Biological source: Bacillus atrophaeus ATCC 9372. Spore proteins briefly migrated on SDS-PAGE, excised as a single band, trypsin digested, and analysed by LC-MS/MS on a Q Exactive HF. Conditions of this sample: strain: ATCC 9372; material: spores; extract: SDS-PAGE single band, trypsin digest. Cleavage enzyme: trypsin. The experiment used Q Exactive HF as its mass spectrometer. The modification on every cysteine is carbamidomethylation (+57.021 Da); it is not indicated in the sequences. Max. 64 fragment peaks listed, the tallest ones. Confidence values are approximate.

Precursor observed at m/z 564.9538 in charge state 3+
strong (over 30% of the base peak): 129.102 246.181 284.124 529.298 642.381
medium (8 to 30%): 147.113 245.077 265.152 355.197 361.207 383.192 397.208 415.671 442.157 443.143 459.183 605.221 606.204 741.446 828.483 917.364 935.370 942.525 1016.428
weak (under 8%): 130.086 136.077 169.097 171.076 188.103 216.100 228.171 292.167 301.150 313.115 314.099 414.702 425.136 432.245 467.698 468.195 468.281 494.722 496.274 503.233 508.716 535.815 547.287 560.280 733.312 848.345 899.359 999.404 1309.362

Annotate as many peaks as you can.
147.113 (y1) | 246.181 (y2) | 361.207 (y3) | 432.245 (y4) | 529.298 (y5) | 265.152 (y5^2+) | 642.381 (y6) | 741.446 (y7) | 828.483 (y8) | 942.525 (y9) | 535.815 (y10^2+) | 216.100 (b2) | 129.102 (y1-H2O) | 130.086 (y1-NH3) | 228.171 (y2-H2O) | 313.115 (b3-H2O) | 314.099 (b3-NH3) | 442.157 (b4-H2O) | 443.143 (b4-NH3) | 605.221 (b5-H2O) | 606.204 (b5-NH3) | 733.312 (b6-H2O) | 848.345 (b7-NH3) | 935.370 (b8-NH3) | 467.698 (b8-H2O^2+) | 468.195 (b8-NH3^2+) | 188.103 (a2) | 169.097 (internal PA) | 245.077 (internal DE) | 284.124 (internal PAD) | 292.167 (internal YK) | 301.150 (internal NSV) | 383.192 (internal PADV) | 397.208 (internal LPAD) | 136.077 (imm. Y)

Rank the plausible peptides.
QSDEYKNSVLPADVK
Probability: 99%
Also possible: -

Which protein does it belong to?
Transketolase (BATR1942_06975, A0ABM5LWU4), residues 594 to 608.